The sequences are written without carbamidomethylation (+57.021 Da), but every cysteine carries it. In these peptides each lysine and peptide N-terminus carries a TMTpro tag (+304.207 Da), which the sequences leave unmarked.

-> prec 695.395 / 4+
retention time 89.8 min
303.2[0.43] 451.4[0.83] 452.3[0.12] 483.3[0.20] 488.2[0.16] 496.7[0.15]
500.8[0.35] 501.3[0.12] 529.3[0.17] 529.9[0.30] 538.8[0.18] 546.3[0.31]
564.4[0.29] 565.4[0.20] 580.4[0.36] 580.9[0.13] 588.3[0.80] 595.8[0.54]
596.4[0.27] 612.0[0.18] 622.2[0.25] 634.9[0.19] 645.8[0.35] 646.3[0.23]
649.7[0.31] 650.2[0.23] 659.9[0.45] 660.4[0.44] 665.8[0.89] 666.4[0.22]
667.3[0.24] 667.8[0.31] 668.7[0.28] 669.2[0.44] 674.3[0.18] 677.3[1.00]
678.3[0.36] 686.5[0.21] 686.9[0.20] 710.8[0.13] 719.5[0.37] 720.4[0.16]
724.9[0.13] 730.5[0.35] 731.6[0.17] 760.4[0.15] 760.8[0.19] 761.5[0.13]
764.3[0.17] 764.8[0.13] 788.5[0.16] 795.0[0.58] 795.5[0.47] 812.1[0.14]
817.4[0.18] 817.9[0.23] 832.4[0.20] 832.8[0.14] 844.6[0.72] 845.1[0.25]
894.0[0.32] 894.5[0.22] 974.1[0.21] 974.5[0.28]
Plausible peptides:
- DLSVICVVEEPKDVVAIER 0.99
Mods: only the fixed ones
Backbone bonds with an ion: 9 of 18
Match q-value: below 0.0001
Protein: Recombination protein RecR (recR, A0A291QCF3)
Residues: 77-95
Organism: Streptomyces formicae
Matched peaks:
y4: 488.2
b9²⁺: 660.4
y9²⁺: 665.8
y6: 686.5
b4: 719.5
b4 M+1: 720.4
b10²⁺: 724.9
y10²⁺: 730.5
y11²⁺: 795.0
b5: 832.4
y12²⁺: 844.6
y13²⁺: 894.0
y14²⁺: 974.1

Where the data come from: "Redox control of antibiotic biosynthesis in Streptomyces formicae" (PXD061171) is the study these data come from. Organism: Streptomyces formicae. Experimental condition: material: whole-cell biomass; medium: SFM agar; time: 5 days growth. Proteins were digested with trypsin. Fragmentation was carried out by CID, with Orbitrap Eclipse as the instrument. Fragment tolerance: 0.5 m/z.